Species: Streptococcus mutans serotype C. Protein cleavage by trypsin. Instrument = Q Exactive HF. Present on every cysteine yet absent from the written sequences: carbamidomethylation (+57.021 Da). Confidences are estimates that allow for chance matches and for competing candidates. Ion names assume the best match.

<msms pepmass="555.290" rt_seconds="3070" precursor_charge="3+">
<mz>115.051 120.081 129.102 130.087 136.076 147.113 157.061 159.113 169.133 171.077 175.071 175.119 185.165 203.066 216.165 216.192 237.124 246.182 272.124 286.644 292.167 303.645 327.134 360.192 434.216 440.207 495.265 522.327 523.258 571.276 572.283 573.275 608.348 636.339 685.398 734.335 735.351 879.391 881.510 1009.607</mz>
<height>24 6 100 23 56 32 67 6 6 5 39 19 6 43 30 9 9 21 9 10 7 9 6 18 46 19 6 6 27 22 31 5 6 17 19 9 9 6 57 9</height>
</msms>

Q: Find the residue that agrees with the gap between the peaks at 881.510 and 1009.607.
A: Peak-to-peak difference 128.097; matches lysine (K), residue mass 128.095.

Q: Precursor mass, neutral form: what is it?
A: Neutral mass = 3 × (m/z − 1.00728) = 1662.848 Da.

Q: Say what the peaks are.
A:
129.102  y1-H2O+
130.087  y1-NH3+
136.076  immonium Y
147.113  y1+
175.071  a2+
203.066  b2+
246.182  y2+
360.192  int. PVY
522.327  y4+
523.258  int. PVYY
636.339  int. PVYYI
685.398  y5+
881.510  y7+
1009.607  y8+

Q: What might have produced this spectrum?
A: SDSTTYKPVYYIVK 99%